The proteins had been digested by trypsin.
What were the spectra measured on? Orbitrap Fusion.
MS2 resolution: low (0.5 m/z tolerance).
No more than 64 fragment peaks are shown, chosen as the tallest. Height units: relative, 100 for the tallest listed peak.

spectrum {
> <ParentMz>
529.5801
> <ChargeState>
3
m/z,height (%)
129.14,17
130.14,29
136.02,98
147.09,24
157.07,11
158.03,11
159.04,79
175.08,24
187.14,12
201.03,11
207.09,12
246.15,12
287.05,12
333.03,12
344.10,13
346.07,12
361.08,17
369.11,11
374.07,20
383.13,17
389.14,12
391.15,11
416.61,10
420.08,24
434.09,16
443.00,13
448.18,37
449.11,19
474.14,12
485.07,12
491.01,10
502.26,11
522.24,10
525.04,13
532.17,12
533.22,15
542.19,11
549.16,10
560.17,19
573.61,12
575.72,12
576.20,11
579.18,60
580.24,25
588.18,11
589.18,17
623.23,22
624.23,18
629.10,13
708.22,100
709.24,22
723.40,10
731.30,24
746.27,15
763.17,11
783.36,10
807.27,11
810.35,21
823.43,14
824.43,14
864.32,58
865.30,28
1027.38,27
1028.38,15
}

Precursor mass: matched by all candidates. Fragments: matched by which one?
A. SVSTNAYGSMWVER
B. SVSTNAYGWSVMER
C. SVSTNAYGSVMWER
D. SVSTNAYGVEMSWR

Answer D: SVSTNAYGVEMSWR. Number of matched b and y ions: 9 for A, 7 for B, 8 for C and 11 for D.

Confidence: very strong
Matched peaks:
- y1, 175.08
- y2, 361.08
- y3, 448.18
- y4, 579.18
- y5, 708.22
- y6, 807.27
- y7, 864.32
- y8, 1027.38
- b6, 560.17
- b8 2+, 391.15
- y1-H2O, 157.07
- y1-NH3, 158.03
- y2-NH3, 344.10
- b6-H2O, 542.19
- a3, 246.15
- a6, 532.17
- Y immonium, 136.02
- W immonium, 159.04
- y4 isotope, 580.24
- y5 isotope, 709.24
- y7 isotope, 865.30
- y8 isotope, 1028.38